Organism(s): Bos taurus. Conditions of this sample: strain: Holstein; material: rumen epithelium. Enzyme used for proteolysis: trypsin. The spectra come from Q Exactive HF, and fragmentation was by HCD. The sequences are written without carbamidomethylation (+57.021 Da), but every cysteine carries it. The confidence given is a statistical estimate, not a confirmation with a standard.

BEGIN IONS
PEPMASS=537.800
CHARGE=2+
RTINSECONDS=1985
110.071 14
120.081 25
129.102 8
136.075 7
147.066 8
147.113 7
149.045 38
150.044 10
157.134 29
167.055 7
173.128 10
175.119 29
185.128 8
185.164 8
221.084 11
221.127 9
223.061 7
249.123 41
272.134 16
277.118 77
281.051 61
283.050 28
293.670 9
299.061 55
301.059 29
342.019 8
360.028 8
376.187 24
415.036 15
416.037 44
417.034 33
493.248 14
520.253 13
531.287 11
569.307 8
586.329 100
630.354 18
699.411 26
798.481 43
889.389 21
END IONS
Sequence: FEVIPQSVR
Conf.: 99%
PTMs: none | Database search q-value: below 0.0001 | Source protein: Transmembrane 9 superfamily member 4 (TM9SF4, A5D7E2) | Protein positions: 207-215 | Precursor neutral mass: 1073.585 Da | Order not fixed by the main ion series: F1-E2, Q6-V8
Assigned peaks: 120.081 imm F, 175.119 y1, 249.123 a2, 277.118 b2, 293.670 y5++, 376.187 b3, 569.307 y5-NH3, 586.329 b5, 699.411 y6, 798.481 y7